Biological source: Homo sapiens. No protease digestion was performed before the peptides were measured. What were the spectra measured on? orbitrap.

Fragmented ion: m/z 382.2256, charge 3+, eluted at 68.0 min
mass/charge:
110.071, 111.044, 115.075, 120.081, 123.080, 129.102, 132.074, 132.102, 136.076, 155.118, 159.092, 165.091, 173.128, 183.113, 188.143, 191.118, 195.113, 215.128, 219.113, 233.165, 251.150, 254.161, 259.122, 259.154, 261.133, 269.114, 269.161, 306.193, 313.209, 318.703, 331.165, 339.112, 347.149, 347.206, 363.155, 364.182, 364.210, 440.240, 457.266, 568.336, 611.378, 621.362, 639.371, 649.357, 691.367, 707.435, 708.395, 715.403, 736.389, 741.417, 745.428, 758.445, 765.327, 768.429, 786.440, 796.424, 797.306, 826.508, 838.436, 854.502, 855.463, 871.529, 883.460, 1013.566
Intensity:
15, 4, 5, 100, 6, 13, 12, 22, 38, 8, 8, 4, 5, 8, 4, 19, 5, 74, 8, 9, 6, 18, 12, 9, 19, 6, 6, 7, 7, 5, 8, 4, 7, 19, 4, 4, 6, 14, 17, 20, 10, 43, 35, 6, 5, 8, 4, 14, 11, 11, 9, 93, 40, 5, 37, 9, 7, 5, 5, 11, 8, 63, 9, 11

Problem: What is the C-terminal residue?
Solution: Leucine or isoleucine, written L/I.

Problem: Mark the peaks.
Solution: 132.102 -> y1 | 254.161 -> b2 | 440.240 -> b3 | 568.336 -> b4 | 639.371 -> b5 | 786.440 -> b6 | 1013.566 -> b8 | 621.362 -> b5-H2O | 768.429 -> b6-H2O | 611.378 -> a5 | 758.445 -> a6 | 347.206 -> internal KAF | 120.081 -> imm F | 159.092 -> imm W

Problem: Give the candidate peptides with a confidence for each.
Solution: {"RPWKAFLNL": "confident, 99%"}

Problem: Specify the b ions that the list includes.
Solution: b2, b3, b4, b5, b6 and b8.

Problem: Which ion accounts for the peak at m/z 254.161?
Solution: The m/z 254.161 peak is b2, meaning the first 2 residues (RP), charge 1+.

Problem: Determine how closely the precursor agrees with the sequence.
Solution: That is an error of -0.3 ppm, since the calculated m/z is 382.2257.